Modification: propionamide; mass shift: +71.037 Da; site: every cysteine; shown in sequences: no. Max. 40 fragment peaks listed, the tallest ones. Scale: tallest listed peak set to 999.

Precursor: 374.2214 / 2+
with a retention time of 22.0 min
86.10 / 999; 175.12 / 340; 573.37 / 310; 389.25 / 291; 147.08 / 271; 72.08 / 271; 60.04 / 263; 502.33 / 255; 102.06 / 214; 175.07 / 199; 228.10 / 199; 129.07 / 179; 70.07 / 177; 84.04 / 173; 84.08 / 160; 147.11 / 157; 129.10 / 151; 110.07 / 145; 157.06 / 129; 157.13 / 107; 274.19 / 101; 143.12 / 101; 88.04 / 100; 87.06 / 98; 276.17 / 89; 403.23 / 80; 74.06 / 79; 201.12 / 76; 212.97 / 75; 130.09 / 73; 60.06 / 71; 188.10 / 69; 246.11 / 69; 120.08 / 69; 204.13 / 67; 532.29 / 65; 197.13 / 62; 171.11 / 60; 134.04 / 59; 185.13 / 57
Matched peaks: 86.10 -> immonium L/I; 175.12 -> y1; 573.37 -> y5; 389.25 -> y3; 147.08 -> a2; 60.04 -> a1; 502.33 -> y4; 175.07 -> b2; 228.10 -> b3-H2O; 157.06 -> b2-H2O; 157.13 -> internal AL-CO; 276.17 -> y2; 74.06 -> immonium T; 246.11 -> b3; 185.13 -> internal AL
Peptide call: SSALLTR [0.99]
Modifications: none
Formula: C31H58N10O11
Calculated monoisotopic mass: 746.4287 Da
Bonds covered: 5 of 6
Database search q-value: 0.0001
Neutral mass: 746.428 Da
Order not shown by the fragments: none

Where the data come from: Organism(s): Bos taurus. The sample: strain: German Holstein; material: kidney cortex and medulla; medium: total mixed ration, 15% crude protein. Proteolysis: trypsin. Measurements were performed with Q Exactive HF as the instrument.